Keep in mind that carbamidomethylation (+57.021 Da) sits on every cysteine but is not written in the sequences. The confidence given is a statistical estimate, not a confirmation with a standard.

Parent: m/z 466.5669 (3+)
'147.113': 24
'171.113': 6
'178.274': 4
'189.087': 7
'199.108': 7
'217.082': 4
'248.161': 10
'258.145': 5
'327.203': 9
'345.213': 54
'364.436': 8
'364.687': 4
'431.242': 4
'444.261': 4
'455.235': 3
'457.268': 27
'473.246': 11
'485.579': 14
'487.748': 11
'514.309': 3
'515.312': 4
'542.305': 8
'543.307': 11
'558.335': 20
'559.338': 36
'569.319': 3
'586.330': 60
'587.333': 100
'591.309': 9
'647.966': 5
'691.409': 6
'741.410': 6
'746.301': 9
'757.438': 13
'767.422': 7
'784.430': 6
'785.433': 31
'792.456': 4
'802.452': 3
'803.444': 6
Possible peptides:
1. SESSNTTSLTRSK, probability 90%
Modified residues: none
Formula: C54H96N18O25
Theoretical neutral mass: 1396.6794 Da
Matched intensity: 10%
Bonds covered: 4 of 12
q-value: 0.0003
Species: Homo sapiens
Observed mass: 1396.679 Da
Annotated peaks: 147.113 y(1); 691.409 y(6); 792.456 y(7); 591.309 y(11)^2+; 217.082 b(2); 189.087 a(2)

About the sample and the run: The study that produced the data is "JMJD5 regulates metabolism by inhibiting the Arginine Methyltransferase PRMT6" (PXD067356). The study covers Homo sapiens and Mus musculus. PAC digest on HILIC beads (KingFisher) with trypsin; nanoLC on 25 cm Aurora C18 column, 70 min gradient; Orbitrap Fusion Lumos, DIA mode (45 windows). Digestion protease: trypsin. Fragmentation by HCD; spectra measured on Orbitrap Fusion Lumos.